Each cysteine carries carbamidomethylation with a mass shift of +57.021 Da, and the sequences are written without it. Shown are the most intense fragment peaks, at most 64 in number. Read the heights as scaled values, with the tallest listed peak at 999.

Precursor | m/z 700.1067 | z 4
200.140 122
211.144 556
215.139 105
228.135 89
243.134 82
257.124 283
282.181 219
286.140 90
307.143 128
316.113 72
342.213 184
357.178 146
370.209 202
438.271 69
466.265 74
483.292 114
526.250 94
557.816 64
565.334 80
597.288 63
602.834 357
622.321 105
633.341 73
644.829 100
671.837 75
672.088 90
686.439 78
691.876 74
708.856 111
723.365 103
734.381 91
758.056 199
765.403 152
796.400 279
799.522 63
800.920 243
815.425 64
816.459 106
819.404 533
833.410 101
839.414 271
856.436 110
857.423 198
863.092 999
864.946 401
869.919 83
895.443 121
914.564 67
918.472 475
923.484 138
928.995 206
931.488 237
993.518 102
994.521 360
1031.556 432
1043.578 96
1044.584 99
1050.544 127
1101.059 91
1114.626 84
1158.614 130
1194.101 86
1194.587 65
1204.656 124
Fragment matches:
m/z 211.144: b2
m/z 215.139: int(TL)
m/z 243.134: int(LE)
m/z 282.181: b3
m/z 316.113: int(AED)
m/z 370.209: int(ALQG)
m/z 526.250: b5
m/z 597.288: b6
m/z 644.829: y11^2
m/z 708.856: y12^2
m/z 734.381: y19^3
m/z 758.056: y20^3
m/z 765.403: y13^2
m/z 796.400: y21^3
m/z 800.920: y14^2
m/z 839.414: y22^3
m/z 856.436: y15-17^2
m/z 863.092: y23^3
m/z 864.946: y15^2
m/z 928.995: y16^2
m/z 993.518: y17^2
m/z 1050.544: y18^2
m/z 1101.059: y19^2
m/z 1194.101: y21^2
Interpretation: [+26.0157]-LAAEDATNEKQALQGEREGLEETLR 0.70; else another sequence or form 0.30

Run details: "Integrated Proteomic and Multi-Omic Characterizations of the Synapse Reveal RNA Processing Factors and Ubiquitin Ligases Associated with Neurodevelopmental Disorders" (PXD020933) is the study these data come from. The study's record names Homo sapiens and Mus musculus. Conditions of this sample: strain: hiPSC-derived induced neurons; material: induced neurons; time: 3 weeks; extract: postsynaptic density fraction. Proteolytic enzyme: trypsin. Instrument and fragmentation method: Q Exactive, HCD.